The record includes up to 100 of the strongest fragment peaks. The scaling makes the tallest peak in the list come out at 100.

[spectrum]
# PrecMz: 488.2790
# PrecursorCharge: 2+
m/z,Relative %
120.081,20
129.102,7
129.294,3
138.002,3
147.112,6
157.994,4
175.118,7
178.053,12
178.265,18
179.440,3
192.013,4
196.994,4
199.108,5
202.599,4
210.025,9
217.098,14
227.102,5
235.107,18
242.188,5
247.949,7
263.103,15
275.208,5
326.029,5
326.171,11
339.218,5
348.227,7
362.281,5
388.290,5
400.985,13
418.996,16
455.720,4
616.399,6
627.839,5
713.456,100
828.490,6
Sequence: FDPEVLKK (very strong)
Chemical formula: C46H74N10O13; Backbone bonds with an ion: 6 of 7; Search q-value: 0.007; Taxon: Drosophila melanogaster; Observed mass: 974.543 Da
Labelled peaks: 713.46 y(6), 120.08 imm. F, 235.11 a(2), 263.10 b(2), 326.17 internal-PEV, 129.10 y(1)-H2O, 348.23 y(6)-H2O++, 616.40 y(5), 828.49 y(7), 147.11 y(1), 388.29 y(3), 275.21 y(2), 242.19 internal-LK, 227.10 internal-PE, 199.11 internal-PE-CO

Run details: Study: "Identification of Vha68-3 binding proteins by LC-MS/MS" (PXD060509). The origin of the sample is Drosophila melanogaster. Conditions of this sample: strain: S2 cell line; material: cells; extract: anti-HA immunoprecipitate, in-gel digest. Protease for the digest: trypsin. Spectra were acquired on Orbitrap Fusion Lumos. Multiply charged fragments may be listed at their singly charged m/z, since the data were charge-deconvoluted.